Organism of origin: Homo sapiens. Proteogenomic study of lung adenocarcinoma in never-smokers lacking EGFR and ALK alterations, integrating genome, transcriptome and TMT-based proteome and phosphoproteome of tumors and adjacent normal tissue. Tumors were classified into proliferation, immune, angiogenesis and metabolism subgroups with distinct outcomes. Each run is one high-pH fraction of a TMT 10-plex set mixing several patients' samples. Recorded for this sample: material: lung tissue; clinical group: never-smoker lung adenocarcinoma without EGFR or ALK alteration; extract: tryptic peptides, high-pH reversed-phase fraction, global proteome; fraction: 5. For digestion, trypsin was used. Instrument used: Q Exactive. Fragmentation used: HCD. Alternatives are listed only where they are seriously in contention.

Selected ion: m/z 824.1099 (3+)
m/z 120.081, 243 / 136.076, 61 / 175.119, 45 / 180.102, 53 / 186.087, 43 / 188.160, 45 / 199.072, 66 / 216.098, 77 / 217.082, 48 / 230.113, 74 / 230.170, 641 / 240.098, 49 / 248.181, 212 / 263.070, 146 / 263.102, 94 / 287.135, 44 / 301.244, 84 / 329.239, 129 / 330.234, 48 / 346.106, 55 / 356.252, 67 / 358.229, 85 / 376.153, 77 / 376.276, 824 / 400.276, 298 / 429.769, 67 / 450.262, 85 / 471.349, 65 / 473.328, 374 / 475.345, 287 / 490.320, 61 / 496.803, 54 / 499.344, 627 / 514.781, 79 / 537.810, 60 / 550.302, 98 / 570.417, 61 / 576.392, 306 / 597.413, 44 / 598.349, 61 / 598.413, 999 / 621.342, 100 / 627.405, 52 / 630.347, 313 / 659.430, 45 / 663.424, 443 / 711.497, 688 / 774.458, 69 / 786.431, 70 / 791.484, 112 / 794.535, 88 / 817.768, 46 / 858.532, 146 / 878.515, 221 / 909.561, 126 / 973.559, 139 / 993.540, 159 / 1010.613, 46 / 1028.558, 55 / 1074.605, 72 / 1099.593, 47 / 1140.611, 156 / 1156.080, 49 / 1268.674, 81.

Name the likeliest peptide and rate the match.
1. (+229.16)-VAVVLM(+15.99)DTQGAFDSQSTVK(+229.16) (confidence 0.99)

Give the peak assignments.
y1 376.276
y2 475.345
y3 576.392
y4 663.424
y5 791.484
y6 878.515
y7 993.540
y8 1140.611
y10 1268.674
b1 329.239
b2 400.276
b3 499.344
b4 598.413
b5 711.497
b6 858.532
b7 973.559
b8 1074.605
y5-NH3 774.458
b6-CH4SO 794.535
b7-CH4SO 909.561
b8-CH4SO 1010.613
a1 301.244
a3 471.349
a4 570.417
internal-QG 186.087
internal-DT-H2O 199.072
internal-SQ 216.098
internal-DT 217.082
internal-TQ 230.113
internal-M(+15.99)D 263.070
internal-FD 263.102
internal-TQG 287.135
internal-LM(+15.99)D 376.153
F immonium 120.081
whole tag 230.170

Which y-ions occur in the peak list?
y1, y2, y3, y4, y5, y6, y7, y8 and y10.